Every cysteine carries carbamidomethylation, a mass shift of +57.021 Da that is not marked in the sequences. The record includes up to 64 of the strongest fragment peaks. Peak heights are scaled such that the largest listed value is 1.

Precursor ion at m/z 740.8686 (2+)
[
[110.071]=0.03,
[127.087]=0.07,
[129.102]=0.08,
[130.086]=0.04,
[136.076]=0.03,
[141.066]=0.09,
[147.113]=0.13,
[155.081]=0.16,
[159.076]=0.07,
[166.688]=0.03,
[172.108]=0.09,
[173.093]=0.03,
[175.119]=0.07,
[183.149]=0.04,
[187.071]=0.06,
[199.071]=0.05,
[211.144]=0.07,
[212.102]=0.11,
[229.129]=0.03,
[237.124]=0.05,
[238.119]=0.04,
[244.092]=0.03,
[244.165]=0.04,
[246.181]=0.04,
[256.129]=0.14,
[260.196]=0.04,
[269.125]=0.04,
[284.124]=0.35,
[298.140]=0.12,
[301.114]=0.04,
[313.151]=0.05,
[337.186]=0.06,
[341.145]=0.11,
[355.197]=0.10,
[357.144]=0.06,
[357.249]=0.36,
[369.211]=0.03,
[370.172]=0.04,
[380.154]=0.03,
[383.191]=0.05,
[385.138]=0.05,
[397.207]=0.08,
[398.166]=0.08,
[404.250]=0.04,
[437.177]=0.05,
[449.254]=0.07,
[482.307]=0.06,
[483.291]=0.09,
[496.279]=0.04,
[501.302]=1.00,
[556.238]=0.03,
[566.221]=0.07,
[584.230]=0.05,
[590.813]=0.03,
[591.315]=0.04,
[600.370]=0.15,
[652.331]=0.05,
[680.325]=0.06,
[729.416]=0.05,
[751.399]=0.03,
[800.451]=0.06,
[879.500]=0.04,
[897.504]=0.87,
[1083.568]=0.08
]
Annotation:
127.087,int(GP-CO)
129.102,y1-H2O
130.086,y1-NH3
147.113,y1
155.081,int(GP)
159.076,a2
187.071,b2
212.102,int(GGP)
238.119,int(PGT-H2O)
244.092,b3
246.181,y2
256.129,int(PGT)
269.125,int(GGPG)
284.124,int(PGE)
298.140,int(EPA)
301.114,b4
341.145,int(GPGE)
355.197,int(VPGT)
370.172,a5
380.154,b5-H2O
383.191,int(EVPG)
397.207,int(PAEV)
398.166,b5
404.250,y4
437.177,b6-H2O
449.254,y9^2+
483.291,y5-H2O
501.302,y5
556.238,a7
566.221,b7-H2O
584.230,b7
590.813,y12^2+
591.315,y12^2+ isotope
600.370,y6
729.416,y7
800.451,y8
879.500,y9-H2O
897.504,y9
1083.568,y11
Top candidate: N[+0.9840]AGGPGEPAEVPGTVK
Conf.: very high, 99%
Formula: C63H101N17O24
Cleavages seen: 12 of 15
Source protein: Titin (TTN, Q8WZ42)
Residues: 31038-31053
Taxon: Homo sapiens
Measured neutral mass: 1479.723 Da
Order not shown by the fragments: N1-A2, G6-E7, G13-T14

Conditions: The sample analysed here came from Homo sapiens. Sample details: clinical group: histologically normal; time: adult; material: heart; extract: basic reversed-phase peptide fractionation; method: basic reversed-phase fractionation, LTQ Orbitrap Velos; fraction: 03. Fragmentation was carried out by HCD.